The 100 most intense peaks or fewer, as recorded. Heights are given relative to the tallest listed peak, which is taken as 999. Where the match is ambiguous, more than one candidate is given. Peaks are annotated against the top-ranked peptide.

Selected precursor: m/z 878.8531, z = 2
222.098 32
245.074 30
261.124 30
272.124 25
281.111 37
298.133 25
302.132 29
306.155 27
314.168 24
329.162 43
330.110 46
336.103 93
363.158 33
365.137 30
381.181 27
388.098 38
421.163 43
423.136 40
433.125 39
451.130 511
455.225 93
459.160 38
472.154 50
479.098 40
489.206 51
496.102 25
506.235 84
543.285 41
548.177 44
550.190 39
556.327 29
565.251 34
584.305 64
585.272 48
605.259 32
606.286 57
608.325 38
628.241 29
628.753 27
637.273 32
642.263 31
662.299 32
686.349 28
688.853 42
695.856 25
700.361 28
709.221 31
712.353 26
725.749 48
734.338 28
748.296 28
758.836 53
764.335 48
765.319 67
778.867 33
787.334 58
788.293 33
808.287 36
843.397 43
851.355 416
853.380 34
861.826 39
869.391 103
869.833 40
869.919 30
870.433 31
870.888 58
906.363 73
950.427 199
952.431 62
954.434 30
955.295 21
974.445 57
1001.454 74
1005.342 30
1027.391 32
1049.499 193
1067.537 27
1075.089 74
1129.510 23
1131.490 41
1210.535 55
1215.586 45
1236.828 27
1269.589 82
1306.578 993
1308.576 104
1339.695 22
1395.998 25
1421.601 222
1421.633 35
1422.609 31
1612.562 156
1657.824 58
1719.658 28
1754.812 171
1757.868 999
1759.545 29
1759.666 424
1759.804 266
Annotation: y11 = 1306.578, b3 = 451.130, y7 = 851.355, y12 = 1421.601, y8 = 950.427, y9 = 1049.499, b2 = 336.103, y4 = 506.235, b7 = 906.363, y13-18^2 = 758.836, y4-17 = 489.206, y6 = 764.335, b4 = 548.177, a3 = 423.136, parent-18^2 = 869.833, b3-18 = 433.125, y10^2 = 605.259, y12+i = 1422.609
Matches: {"C(+119.00)LDPC(+57.02)VVSEENMNK": "85%"}
Modified residues: cysteinylation on C1 and carbamidomethylation on C5
Chemical formula: C68H113N19O27S4
Monoisotopic mass: 1755.6936 Da
Error: -1.1 ppm
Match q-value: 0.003
Measured neutral mass: 1755.692 Da

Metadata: The specimen is from Homo sapiens. The peptides come from proteins digested with trypsin. Analysis was carried out on timsTOF Pro. Processing: isotope clusters collapsed and converted to charge 1; other peaks left as measured.